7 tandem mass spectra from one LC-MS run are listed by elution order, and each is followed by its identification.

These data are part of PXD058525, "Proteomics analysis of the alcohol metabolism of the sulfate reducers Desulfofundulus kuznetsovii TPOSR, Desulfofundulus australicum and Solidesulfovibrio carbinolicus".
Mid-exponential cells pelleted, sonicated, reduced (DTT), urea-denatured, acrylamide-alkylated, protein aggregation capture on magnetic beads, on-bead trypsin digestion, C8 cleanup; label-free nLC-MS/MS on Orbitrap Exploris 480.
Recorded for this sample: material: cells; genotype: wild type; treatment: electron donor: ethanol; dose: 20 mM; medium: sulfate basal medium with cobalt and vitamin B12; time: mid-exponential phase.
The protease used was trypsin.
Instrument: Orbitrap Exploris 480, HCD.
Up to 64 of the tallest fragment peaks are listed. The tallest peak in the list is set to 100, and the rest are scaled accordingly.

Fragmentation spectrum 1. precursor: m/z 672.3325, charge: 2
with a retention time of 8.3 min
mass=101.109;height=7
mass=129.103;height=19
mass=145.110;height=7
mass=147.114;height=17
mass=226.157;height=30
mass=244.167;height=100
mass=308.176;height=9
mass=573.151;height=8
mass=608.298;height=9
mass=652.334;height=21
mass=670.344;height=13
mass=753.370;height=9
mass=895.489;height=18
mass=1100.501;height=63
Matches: {"MTDTPKPVDDPK": "90%"}
Elemental formula: C57H94N14O21S | Calculated monoisotopic mass: 1342.6439 Da | Intensity explained: 90% | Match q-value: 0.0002 | From protein: Sec-independent protein translocase protein TatC (tatC, A0A4P6HNJ1)
Fragment ions:
mass=101.109;height=7 immonium K
mass=129.103;height=19 y1-18
mass=145.110;height=7 unknown
mass=147.114;height=17 y1
mass=226.157;height=30 y2-18
mass=244.167;height=100 y2
mass=308.176;height=9 unknown
mass=573.151;height=8 unknown
mass=608.298;height=9 unknown
mass=652.334;height=21 y6-18
mass=670.344;height=13 y6
mass=753.370;height=9 b7-18
mass=895.489;height=18 y8
mass=1100.501;height=63 b10

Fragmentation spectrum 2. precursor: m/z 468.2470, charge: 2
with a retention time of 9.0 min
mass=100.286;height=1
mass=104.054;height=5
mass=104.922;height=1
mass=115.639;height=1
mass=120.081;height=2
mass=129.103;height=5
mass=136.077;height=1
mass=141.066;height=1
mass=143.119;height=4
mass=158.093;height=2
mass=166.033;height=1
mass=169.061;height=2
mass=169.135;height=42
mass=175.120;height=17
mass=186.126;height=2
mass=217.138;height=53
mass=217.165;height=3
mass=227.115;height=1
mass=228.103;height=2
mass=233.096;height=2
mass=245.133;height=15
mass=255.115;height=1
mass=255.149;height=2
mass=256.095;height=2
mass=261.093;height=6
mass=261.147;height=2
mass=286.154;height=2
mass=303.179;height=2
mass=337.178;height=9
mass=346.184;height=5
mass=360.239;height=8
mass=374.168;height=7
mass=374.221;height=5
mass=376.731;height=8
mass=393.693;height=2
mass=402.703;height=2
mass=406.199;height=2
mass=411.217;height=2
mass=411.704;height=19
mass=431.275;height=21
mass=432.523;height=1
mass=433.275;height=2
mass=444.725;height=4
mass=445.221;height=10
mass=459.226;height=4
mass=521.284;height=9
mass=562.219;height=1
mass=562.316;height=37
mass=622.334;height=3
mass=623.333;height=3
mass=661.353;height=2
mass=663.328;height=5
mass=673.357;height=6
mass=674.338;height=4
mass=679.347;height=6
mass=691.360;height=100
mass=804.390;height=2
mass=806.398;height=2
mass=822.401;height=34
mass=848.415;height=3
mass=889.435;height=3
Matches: {"LMEMAGKR": "99%"}
Elemental formula: C38H70N12O11S2 | Calculated monoisotopic mass: 934.4728 Da | Intensity explained: 67% | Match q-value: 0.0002 | From protein: ImmA/IrrE family metallo-endopeptidase (C3Y92_06735, A0A4P6HIQ0)
Fragment ions:
mass=100.286;height=1 unknown
mass=104.054;height=5 immonium M
mass=104.922;height=1 unknown
mass=115.639;height=1 unknown
mass=120.081;height=2 unknown
mass=129.103;height=5 unknown
mass=136.077;height=1 unknown
mass=141.066;height=1 unknown
mass=143.119;height=4 unknown
mass=158.093;height=2 y1-17
mass=166.033;height=1 unknown
mass=169.061;height=2 unknown
mass=169.135;height=42 unknown
mass=175.120;height=17 y1
mass=186.126;height=2 internal-GK
mass=217.138;height=53 a2
mass=217.165;height=3 unknown
mass=227.115;height=1 unknown
mass=228.103;height=2 unknown
mass=233.096;height=2 internal-ME-28
mass=245.133;height=15 b2
mass=255.115;height=1 unknown
mass=255.149;height=2 unknown
mass=256.095;height=2 unknown
mass=261.093;height=6 internal-ME
mass=261.147;height=2 unknown
mass=286.154;height=2 unknown
mass=303.179;height=2 unknown
mass=337.178;height=9 y6-18^2+
mass=346.184;height=5 y6^2+
mass=360.239;height=8 y3
mass=374.168;height=7 unknown
mass=374.221;height=5 unknown
mass=376.731;height=8 unknown
mass=393.693;height=2 unknown
mass=402.703;height=2 y7-18^2+
mass=406.199;height=2 unknown
mass=411.217;height=2 unknown
mass=411.704;height=19 y7^2+
mass=431.275;height=21 y4
mass=432.523;height=1 unknown
mass=433.275;height=2 unknown
mass=444.725;height=4 unknown
mass=445.221;height=10 unknown
mass=459.226;height=4 unknown
mass=521.284;height=9 unknown
mass=562.219;height=1 unknown
mass=562.316;height=37 y5
mass=622.334;height=3 unknown
mass=623.333;height=3 unknown
mass=661.353;height=2 unknown
mass=663.328;height=5 unknown
mass=673.357;height=6 unknown
mass=674.338;height=4 y6-17
mass=679.347;height=6 unknown
mass=691.360;height=100 y6
mass=804.390;height=2 y7-18
mass=806.398;height=2 unknown
mass=822.401;height=34 y7
mass=848.415;height=3 unknown
mass=889.435;height=3 unknown

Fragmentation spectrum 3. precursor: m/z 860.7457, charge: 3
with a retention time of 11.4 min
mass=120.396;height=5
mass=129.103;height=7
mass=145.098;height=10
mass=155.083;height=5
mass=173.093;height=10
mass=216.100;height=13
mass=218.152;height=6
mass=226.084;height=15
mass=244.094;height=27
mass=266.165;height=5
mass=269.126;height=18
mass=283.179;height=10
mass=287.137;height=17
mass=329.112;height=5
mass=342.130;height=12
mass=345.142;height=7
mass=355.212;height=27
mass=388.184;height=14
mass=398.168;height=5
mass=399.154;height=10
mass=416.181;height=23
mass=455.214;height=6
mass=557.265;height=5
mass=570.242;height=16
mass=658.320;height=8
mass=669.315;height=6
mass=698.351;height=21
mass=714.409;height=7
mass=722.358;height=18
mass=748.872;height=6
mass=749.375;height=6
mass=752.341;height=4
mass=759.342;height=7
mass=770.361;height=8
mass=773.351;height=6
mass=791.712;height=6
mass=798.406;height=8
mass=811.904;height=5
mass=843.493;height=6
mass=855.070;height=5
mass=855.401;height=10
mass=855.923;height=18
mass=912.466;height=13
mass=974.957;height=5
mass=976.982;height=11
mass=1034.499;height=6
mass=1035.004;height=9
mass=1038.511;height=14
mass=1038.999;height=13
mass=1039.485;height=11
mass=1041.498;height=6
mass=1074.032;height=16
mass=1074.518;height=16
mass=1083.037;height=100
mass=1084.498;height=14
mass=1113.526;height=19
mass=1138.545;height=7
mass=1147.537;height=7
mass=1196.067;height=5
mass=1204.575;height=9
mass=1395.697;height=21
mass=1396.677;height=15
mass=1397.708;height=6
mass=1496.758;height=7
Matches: {"ATNEPDEIDVTPGKPKDDSTDHKA": "99%"}
Elemental formula: C107H170N30O44 | Calculated monoisotopic mass: 2579.1987 Da | Intensity explained: 80% | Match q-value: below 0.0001 | From protein: Sec-independent protein translocase protein TatA (tatA, A0A4P6HNK4)
Fragment ions:
mass=120.396;height=5 unknown
mass=129.103;height=7 unknown
mass=145.098;height=10 a2
mass=155.083;height=5 b2-18
mass=173.093;height=10 b2
mass=216.100;height=13 internal-TN
mass=218.152;height=6 y2
mass=226.084;height=15 internal-NE-18
mass=244.094;height=27 internal-NE
mass=266.165;height=5 internal-HK
mass=269.126;height=18 b3-18
mass=283.179;height=10 internal-PGK
mass=287.137;height=17 b3
mass=329.112;height=5 unknown
mass=342.130;height=12 internal-EPD
mass=345.142;height=7 internal-TNE
mass=355.212;height=27 y3
mass=388.184;height=14 a4
mass=398.168;height=5 b4-18
mass=399.154;height=10 b4-17
mass=416.181;height=23 b4
mass=455.214;height=6 internal-PDEI
mass=557.265;height=5 y10^2+
mass=570.242;height=16 internal-PDEID
mass=658.320;height=8 y6
mass=669.315;height=6 internal-PDEIDV
mass=698.351;height=21 y13^2+
mass=714.409;height=7 unknown
mass=722.358;height=18 unknown
mass=748.872;height=6 y14^2+
mass=749.375;height=6 y14^2+ isotope
mass=752.341;height=4 unknown
mass=759.342;height=7 unknown
mass=770.361;height=8 unknown
mass=773.351;height=6 y7
mass=791.712;height=6 unknown
mass=798.406;height=8 y15^2+
mass=811.904;height=5 unknown
mass=843.493;height=6 unknown
mass=855.070;height=5 p-17^3+
mass=855.401;height=10 p-17^3+ isotope
mass=855.923;height=18 y16^2+
mass=912.466;height=13 y17^2+
mass=974.957;height=5 unknown
mass=976.982;height=11 y18^2+
mass=1034.499;height=6 y19^2+
mass=1035.004;height=9 y19^2+ isotope
mass=1038.511;height=14 unknown
mass=1038.999;height=13 unknown
mass=1039.485;height=11 unknown
mass=1041.498;height=6 unknown
mass=1074.032;height=16 y20-18^2+
mass=1074.518;height=16 y20-17^2+
mass=1083.037;height=100 y20^2+
mass=1084.498;height=14 b10
mass=1113.526;height=19 y10
mass=1138.545;height=7 y21-18^2+
mass=1147.537;height=7 y21^2+
mass=1196.067;height=5 y22-17^2+
mass=1204.575;height=9 y22^2+
mass=1395.697;height=21 y13
mass=1396.677;height=15 unknown
mass=1397.708;height=6 unknown
mass=1496.758;height=7 y14

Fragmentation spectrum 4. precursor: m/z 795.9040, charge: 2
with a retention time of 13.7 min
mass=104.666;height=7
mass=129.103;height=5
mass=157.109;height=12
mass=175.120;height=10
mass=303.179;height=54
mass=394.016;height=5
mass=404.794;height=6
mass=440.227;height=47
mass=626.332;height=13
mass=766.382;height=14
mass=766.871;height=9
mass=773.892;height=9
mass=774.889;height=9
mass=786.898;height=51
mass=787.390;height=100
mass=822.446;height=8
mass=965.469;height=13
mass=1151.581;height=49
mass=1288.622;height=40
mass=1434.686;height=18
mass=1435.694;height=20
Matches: {"RPADSVPVYSTDAGR": "90%"}
Elemental formula: C67H107N21O24 | Calculated monoisotopic mass: 1589.7798 Da | Intensity explained: 87% | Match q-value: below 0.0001 | From protein: Stress response translation initiation inhibitor YciH (yciH, A0A4P6HQ58)
Fragment ions:
mass=104.666;height=7 unknown
mass=129.103;height=5 unknown
mass=157.109;height=12 y1-18
mass=175.120;height=10 y1
mass=303.179;height=54 y3
mass=394.016;height=5 unknown
mass=404.794;height=6 unknown
mass=440.227;height=47 b4
mass=626.332;height=13 b6
mass=766.382;height=14 unknown
mass=766.871;height=9 unknown
mass=773.892;height=9 unknown
mass=774.889;height=9 unknown
mass=786.898;height=51 p-18^2+
mass=787.390;height=100 p-17^2+
mass=822.446;height=8 b8
mass=965.469;height=13 y9
mass=1151.581;height=49 y11
mass=1288.622;height=40 b12
mass=1434.686;height=18 y14
mass=1435.694;height=20 y14 isotope

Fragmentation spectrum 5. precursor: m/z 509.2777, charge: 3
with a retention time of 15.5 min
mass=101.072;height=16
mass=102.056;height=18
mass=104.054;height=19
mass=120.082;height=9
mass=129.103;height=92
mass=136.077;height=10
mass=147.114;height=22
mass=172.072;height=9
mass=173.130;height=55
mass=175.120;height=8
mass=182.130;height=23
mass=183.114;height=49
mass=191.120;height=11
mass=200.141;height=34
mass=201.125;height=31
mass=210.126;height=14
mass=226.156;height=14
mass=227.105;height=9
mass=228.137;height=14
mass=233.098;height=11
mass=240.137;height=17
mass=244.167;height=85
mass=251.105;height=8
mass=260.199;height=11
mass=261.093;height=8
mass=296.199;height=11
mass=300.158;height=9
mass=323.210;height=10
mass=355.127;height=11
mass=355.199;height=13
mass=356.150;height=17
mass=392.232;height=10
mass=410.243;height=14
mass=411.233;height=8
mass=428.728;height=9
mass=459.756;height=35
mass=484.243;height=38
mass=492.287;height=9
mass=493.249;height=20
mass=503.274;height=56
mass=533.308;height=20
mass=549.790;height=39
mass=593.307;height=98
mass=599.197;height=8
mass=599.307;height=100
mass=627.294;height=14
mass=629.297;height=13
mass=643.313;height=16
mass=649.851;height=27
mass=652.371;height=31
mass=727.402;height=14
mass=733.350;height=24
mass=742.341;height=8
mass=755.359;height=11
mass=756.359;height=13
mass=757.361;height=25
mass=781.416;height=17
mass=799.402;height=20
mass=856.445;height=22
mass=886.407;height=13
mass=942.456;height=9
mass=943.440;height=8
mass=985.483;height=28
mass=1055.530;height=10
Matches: {"QVISIEEKPEEPK": "99%"}
Elemental formula: C67H112N16O24 | Calculated monoisotopic mass: 1524.8035 Da | Intensity explained: 70% | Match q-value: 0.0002 | From protein: Glucose-1-phosphate thymidylyltransferase (rfbA, A0A4P6HIC6)
Fragment ions:
mass=101.072;height=16 a1
mass=102.056;height=18 immonium E
mass=104.054;height=19 unknown
mass=120.082;height=9 unknown
mass=129.103;height=92 y1-18
mass=136.077;height=10 unknown
mass=147.114;height=22 y1
mass=172.072;height=9 unknown
mass=173.130;height=55 internal-IS-28
mass=175.120;height=8 unknown
mass=182.130;height=23 unknown
mass=183.114;height=49 internal-IS-18
mass=191.120;height=11 unknown
mass=200.141;height=34 a2
mass=201.125;height=31 internal-IS
mass=210.126;height=14 b2-18
mass=226.156;height=14 y2-18
mass=227.105;height=9 internal-PE
mass=228.137;height=14 b2
mass=233.098;height=11 unknown
mass=240.137;height=17 unknown
mass=244.167;height=85 y2
mass=251.105;height=8 unknown
mass=260.199;height=11 unknown
mass=261.093;height=8 unknown
mass=296.199;height=11 unknown
mass=300.158;height=9 y5^2+
mass=323.210;height=10 b3-18
mass=355.127;height=11 unknown
mass=355.199;height=13 y3-18
mass=356.150;height=17 internal-PEE
mass=392.232;height=10 unknown
mass=410.243;height=14 b4-18
mass=411.233;height=8 b4-17
mass=428.728;height=9 y7^2+
mass=459.756;height=35 unknown
mass=484.243;height=38 y4-18
mass=492.287;height=9 unknown
mass=493.249;height=20 y8^2+
mass=503.274;height=56 p-18^3+
mass=533.308;height=20 unknown
mass=549.790;height=39 y9^2+
mass=593.307;height=98 y10^2+
mass=599.197;height=8 unknown
mass=599.307;height=100 y5
mass=627.294;height=14 unknown
mass=629.297;height=13 unknown
mass=643.313;height=16 unknown
mass=649.851;height=27 y11^2+
mass=652.371;height=31 b6-18
mass=727.402;height=14 y6
mass=733.350;height=24 unknown
mass=742.341;height=8 unknown
mass=755.359;height=11 unknown
mass=756.359;height=13 unknown
mass=757.361;height=25 unknown
mass=781.416;height=17 b7-18
mass=799.402;height=20 unknown
mass=856.445;height=22 y7
mass=886.407;height=13 unknown
mass=942.456;height=9 unknown
mass=943.440;height=8 unknown
mass=985.483;height=28 y8
mass=1055.530;height=10 unknown

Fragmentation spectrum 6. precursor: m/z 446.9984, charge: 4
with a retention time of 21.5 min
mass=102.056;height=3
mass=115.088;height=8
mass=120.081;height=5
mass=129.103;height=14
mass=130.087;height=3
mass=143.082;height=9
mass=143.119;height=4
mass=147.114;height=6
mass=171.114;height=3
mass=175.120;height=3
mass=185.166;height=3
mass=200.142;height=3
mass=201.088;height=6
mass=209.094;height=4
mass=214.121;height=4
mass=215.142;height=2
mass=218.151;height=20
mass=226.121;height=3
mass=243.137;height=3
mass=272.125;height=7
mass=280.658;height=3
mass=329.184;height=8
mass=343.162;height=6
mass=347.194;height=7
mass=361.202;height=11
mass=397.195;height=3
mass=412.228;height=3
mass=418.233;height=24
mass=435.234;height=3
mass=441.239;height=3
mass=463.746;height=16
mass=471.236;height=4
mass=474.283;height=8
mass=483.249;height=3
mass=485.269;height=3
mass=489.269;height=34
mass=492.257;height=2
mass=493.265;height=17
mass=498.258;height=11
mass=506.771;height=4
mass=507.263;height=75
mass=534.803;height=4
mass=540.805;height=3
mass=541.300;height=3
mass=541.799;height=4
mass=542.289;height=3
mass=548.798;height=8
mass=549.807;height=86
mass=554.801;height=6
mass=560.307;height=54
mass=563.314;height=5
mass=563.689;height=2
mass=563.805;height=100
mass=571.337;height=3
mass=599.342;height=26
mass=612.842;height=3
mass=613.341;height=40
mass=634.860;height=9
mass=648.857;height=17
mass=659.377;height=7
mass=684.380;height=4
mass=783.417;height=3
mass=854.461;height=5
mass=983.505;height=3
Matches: {"RQGEALRDSIVAAAEAK": "99%"}
Elemental formula: C74H129N25O26 | Calculated monoisotopic mass: 1783.9541 Da | Intensity explained: 66% | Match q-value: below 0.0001 | From protein: ATP synthase subunit b (atpF, A0A4P6HP38)
Fragment ions:
mass=102.056;height=3 immonium E
mass=115.088;height=8 internal-AA-28
mass=120.081;height=5 unknown
mass=129.103;height=14 y1-18
mass=130.087;height=3 y1-17
mass=143.082;height=9 internal-AA
mass=143.119;height=4 internal-VA-28
mass=147.114;height=6 y1
mass=171.114;height=3 internal-VA
mass=175.120;height=3 unknown
mass=185.166;height=3 unknown
mass=200.142;height=3 y2-18
mass=201.088;height=6 internal-EA
mass=209.094;height=4 unknown
mass=214.121;height=4 internal-AAA
mass=215.142;height=2 unknown
mass=218.151;height=20 y2
mass=226.121;height=3 unknown
mass=243.137;height=3 unknown
mass=272.125;height=7 internal-AAE
mass=280.658;height=3 y6^2+
mass=329.184;height=8 y3-18
mass=343.162;height=6 internal-AAAE
mass=347.194;height=7 y3
mass=361.202;height=11 unknown
mass=397.195;height=3 unknown
mass=412.228;height=3 unknown
mass=418.233;height=24 y4
mass=435.234;height=3 unknown
mass=441.239;height=3 unknown
mass=463.746;height=16 b8^2+
mass=471.236;height=4 b4
mass=474.283;height=8 unknown
mass=483.249;height=3 unknown
mass=485.269;height=3 unknown
mass=489.269;height=34 y5
mass=492.257;height=2 unknown
mass=493.265;height=17 unknown
mass=498.258;height=11 b9-18^2+
mass=506.771;height=4 unknown
mass=507.263;height=75 b9^2+
mass=534.803;height=4 unknown
mass=540.805;height=3 unknown
mass=541.300;height=3 unknown
mass=541.799;height=4 unknown
mass=542.289;height=3 unknown
mass=548.798;height=8 unknown
mass=549.807;height=86 unknown
mass=554.801;height=6 b10-18^2+
mass=560.307;height=54 y6
mass=563.314;height=5 unknown
mass=563.689;height=2 unknown
mass=563.805;height=100 b10^2+
mass=571.337;height=3 unknown
mass=599.342;height=26 unknown
mass=612.842;height=3 unknown
mass=613.341;height=40 b11^2+
mass=634.860;height=9 unknown
mass=648.857;height=17 b12^2+
mass=659.377;height=7 y7
mass=684.380;height=4 b13^2+
mass=783.417;height=3 unknown
mass=854.461;height=5 unknown
mass=983.505;height=3 unknown

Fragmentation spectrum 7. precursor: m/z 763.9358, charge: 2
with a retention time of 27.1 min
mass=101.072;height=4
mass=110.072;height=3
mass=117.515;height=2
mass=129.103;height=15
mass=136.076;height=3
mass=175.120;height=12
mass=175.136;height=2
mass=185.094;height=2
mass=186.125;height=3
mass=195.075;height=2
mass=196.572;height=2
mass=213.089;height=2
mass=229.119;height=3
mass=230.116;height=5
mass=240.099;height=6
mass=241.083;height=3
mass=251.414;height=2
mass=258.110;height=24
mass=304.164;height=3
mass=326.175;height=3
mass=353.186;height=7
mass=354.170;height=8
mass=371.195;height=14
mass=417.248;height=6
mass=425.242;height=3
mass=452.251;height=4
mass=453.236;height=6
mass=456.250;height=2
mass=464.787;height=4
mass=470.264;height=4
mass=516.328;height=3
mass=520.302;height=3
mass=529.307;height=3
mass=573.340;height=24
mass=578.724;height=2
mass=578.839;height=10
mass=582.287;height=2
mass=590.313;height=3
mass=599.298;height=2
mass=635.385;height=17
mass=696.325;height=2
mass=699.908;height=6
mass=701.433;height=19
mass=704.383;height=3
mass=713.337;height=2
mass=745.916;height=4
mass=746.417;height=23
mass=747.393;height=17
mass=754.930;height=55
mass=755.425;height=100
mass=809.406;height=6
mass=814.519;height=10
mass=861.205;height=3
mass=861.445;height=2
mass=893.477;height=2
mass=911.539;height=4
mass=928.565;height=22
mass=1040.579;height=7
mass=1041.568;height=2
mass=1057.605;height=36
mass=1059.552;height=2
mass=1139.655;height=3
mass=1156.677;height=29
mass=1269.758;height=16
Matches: {"QEIVENLKGVLER": "99%"}
Elemental formula: C66H115N19O22 | Calculated monoisotopic mass: 1525.8464 Da | Intensity explained: 82% | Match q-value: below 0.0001 | From protein: Small ribosomal subunit protein bS6 (rpsF, A0A4P6HLX1)
Fragment ions:
mass=101.072;height=4 a1
mass=110.072;height=3 unknown
mass=117.515;height=2 unknown
mass=129.103;height=15 unknown
mass=136.076;height=3 unknown
mass=175.120;height=12 y1
mass=175.136;height=2 unknown
mass=185.094;height=2 unknown
mass=186.125;height=3 internal-KG
mass=195.075;height=2 unknown
mass=196.572;height=2 unknown
mass=213.089;height=2 unknown
mass=229.119;height=3 internal-VE
mass=230.116;height=5 a2
mass=240.099;height=6 b2-18
mass=241.083;height=3 b2-17
mass=251.414;height=2 unknown
mass=258.110;height=24 b2
mass=304.164;height=3 y2
mass=326.175;height=3 unknown
mass=353.186;height=7 b3-18
mass=354.170;height=8 b3-17
mass=371.195;height=14 b3
mass=417.248;height=6 y3
mass=425.242;height=3 unknown
mass=452.251;height=4 b4-18
mass=453.236;height=6 b4-17
mass=456.250;height=2 internal-IVEN
mass=464.787;height=4 y8^2+
mass=470.264;height=4 b4
mass=516.328;height=3 unknown
mass=520.302;height=3 y9-18^2+
mass=529.307;height=3 y9^2+
mass=573.340;height=24 y5
mass=578.724;height=2 unknown
mass=578.839;height=10 y10^2+
mass=582.287;height=2 b5-17
mass=590.313;height=3 unknown
mass=599.298;height=2 unknown
mass=635.385;height=17 y11^2+
mass=696.325;height=2 b6-17
mass=699.908;height=6 y12^2+
mass=701.433;height=19 y6
mass=704.383;height=3 unknown
mass=713.337;height=2 unknown
mass=745.916;height=4 unknown
mass=746.417;height=23 unknown
mass=747.393;height=17 unknown
mass=754.930;height=55 p-18^2+
mass=755.425;height=100 p-17^2+
mass=809.406;height=6 b7-17
mass=814.519;height=10 y7
mass=861.205;height=3 unknown
mass=861.445;height=2 unknown
mass=893.477;height=2 unknown
mass=911.539;height=4 y8-17
mass=928.565;height=22 y8
mass=1040.579;height=7 y9-17
mass=1041.568;height=2 unknown
mass=1057.605;height=36 y9
mass=1059.552;height=2 unknown
mass=1139.655;height=3 y10-17
mass=1156.677;height=29 y10
mass=1269.758;height=16 y11